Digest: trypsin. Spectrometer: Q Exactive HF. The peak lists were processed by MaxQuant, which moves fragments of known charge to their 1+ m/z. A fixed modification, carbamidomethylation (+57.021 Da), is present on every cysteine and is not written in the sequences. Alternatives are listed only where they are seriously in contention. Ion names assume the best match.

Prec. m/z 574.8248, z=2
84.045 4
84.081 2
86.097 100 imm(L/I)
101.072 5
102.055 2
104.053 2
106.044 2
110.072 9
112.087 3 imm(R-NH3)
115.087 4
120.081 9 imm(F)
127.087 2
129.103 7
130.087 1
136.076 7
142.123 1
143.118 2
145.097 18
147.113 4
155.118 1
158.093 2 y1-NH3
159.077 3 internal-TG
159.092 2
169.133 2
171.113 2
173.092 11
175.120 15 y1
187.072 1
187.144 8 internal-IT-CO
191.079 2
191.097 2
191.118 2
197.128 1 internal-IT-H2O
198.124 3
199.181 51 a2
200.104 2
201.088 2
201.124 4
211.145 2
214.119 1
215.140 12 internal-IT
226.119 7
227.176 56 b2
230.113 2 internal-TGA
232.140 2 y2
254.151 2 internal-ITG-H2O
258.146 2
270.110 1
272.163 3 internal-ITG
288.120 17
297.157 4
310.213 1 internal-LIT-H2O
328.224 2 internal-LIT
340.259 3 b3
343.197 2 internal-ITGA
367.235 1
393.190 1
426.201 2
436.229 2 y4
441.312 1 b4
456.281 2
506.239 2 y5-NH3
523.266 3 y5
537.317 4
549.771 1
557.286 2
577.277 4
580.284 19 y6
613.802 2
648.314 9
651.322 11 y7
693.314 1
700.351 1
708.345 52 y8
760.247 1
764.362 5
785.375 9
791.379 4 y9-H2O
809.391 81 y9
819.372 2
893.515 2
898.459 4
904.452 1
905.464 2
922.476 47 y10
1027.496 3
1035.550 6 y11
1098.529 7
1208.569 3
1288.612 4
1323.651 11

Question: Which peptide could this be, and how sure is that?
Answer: ILITGAGSGFGR [99%]